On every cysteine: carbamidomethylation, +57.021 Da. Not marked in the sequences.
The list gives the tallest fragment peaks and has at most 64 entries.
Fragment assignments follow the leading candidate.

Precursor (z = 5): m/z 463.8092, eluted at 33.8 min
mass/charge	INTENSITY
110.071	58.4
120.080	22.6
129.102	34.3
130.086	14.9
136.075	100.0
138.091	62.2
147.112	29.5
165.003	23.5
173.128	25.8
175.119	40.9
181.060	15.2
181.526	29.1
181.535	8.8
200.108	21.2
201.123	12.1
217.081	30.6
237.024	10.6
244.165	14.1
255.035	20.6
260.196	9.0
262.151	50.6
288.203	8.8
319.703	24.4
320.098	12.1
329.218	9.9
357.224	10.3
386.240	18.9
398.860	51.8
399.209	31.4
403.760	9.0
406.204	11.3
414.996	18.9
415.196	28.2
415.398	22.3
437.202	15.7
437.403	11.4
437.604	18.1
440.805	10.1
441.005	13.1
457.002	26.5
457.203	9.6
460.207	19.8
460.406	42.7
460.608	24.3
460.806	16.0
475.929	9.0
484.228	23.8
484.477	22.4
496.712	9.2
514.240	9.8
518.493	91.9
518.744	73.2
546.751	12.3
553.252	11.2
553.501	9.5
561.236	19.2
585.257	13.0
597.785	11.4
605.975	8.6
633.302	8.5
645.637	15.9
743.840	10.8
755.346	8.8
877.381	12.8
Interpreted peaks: 175.119: y1 +R, 262.151: y2 +S, 399.209: y3 +H, 200.108: y3++, 597.785: y9++, 398.860: y9+++, 743.840: y11++ +YE, 414.996: y16^5, 440.805: y17^5 +E, 496.712: b8++, 561.236: b9++ +E, 877.381: b14++, 585.257: b14+++, 217.081: a2, 460.207: precursor-H2O^5, 460.406: precursor-NH3^5, 415.196: internal-REE, 110.071: immonium H, 120.080: immonium F, 136.075: immonium Y, 441.005: y17^5 iso1, 460.608: precursor-NH3^5 iso1, 460.806: precursor-NH3^5 iso2
Peptide: DEHGRAYYEFREEAYHSR, fairly high
Modifications: none
Chemical formula: C101H139N31O33
Mass error: -2.4 ppm
Bond coverage: 9 of 17
From protein: Heterogeneous nuclear ribonucleoprotein U-like protein 2 (HNRNPUL2, Q1KMD3)
Neutral mass: 2314.010 Da
Residues whose order the peaks leave open: H3-Y7, F10-A14

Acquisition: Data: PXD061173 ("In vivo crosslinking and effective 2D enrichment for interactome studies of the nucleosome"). Species sampled: Homo sapiens. Sample conditions: strain: K562; material: whole cells; treatment: in vivo crosslinking with DSBSO; dose: 2 mM DSBSO; extract: DBCO bead affinity enrichment of crosslinked peptides, size exclusion fractionation; fraction: SEC fraction 9. Digestion was done with trypsin. The instrument was Orbitrap Eclipse, and the fragmentation method was HCD.